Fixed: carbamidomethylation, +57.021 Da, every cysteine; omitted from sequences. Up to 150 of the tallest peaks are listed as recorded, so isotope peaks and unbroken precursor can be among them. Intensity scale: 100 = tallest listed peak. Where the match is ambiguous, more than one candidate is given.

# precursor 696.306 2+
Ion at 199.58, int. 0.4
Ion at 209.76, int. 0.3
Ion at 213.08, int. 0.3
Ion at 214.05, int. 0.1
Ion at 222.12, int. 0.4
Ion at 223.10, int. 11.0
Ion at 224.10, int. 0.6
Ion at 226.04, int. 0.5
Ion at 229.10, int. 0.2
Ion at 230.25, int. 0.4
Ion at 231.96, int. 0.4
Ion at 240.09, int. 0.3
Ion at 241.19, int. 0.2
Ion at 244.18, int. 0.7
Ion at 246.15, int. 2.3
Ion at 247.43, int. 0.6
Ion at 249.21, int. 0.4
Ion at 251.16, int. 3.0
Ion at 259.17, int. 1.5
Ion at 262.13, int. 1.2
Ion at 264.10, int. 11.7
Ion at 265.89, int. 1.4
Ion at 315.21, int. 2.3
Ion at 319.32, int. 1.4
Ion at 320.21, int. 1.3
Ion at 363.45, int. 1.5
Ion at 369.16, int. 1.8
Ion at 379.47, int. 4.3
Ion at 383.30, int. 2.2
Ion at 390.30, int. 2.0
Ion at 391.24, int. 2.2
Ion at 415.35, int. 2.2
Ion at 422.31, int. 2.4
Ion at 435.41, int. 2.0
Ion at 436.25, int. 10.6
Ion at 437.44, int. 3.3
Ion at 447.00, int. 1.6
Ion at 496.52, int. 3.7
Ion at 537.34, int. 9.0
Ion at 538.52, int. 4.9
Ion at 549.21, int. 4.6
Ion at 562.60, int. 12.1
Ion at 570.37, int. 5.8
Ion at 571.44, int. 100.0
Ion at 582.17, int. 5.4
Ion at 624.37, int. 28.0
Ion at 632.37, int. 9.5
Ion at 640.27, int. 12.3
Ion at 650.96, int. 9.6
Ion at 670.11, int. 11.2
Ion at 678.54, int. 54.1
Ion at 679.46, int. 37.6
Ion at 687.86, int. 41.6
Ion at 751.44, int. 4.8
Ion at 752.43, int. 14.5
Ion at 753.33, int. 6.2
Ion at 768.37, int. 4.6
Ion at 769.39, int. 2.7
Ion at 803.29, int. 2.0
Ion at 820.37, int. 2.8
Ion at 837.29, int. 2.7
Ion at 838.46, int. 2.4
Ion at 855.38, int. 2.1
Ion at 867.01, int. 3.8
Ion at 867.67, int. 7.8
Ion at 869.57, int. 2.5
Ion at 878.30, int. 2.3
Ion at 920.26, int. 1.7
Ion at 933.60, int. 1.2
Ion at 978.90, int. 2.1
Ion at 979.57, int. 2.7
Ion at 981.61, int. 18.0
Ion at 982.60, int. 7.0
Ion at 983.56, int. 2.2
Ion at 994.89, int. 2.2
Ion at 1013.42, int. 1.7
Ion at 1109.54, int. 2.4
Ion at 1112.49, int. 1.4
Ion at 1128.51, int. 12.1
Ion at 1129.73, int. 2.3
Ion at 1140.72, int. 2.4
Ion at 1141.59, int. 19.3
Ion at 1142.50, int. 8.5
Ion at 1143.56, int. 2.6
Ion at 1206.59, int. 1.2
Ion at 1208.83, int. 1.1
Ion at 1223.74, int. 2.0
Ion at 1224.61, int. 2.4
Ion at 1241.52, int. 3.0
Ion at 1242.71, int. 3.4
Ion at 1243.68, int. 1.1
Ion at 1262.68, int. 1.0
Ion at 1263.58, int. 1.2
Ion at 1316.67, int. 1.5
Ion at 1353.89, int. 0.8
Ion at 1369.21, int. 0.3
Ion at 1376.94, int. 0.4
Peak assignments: 264.10 is y2; 379.47 is y3; 436.25 is y4; 537.34 is y5; 624.37 is y6; 752.43 is y7; 867.67 is y8; 981.61 is y9; 1141.59 is y10; 571.44 is y10²⁺; 251.16 is b2; 640.27 is b5; 768.37 is b6; 855.38 is b7; 1128.51 is b10; 1241.52 is b11; 837.29 is b7-H2O; 1224.61 is b11-NH3; 223.10 is a2; 383.30 is a3; 437.44 is y4 iso1; 753.33 is y7 iso1; 769.39 is b6 iso1; 982.60 is y9 iso1; 1142.50 is y10 iso1
Best hit: SYCNDQSTGDIK(+4) [99%]
Modifications: a SILAC label on K12
Formula: C55H82[2H]4N16O24S
Theoretical neutral mass: 1390.5973 Da
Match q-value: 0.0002
Protein: Hypoxanthine-guanine phosphoribosyltransferase (HPRT1, P00492)
Protein positions: 104-115
Protein's organism: Homo sapiens
Precursor neutral mass: 1390.597 Da

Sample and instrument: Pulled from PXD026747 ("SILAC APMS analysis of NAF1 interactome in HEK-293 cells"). The sample under study is from Homo sapiens. The sample: strain: Flp-In T-REx 293; material: cells; time: 3 h induction. Proteins were cut into peptides with trypsin. Spectra were acquired on LTQ Orbitrap Elite. Expect fragment mass errors of up to 0.5 m/z.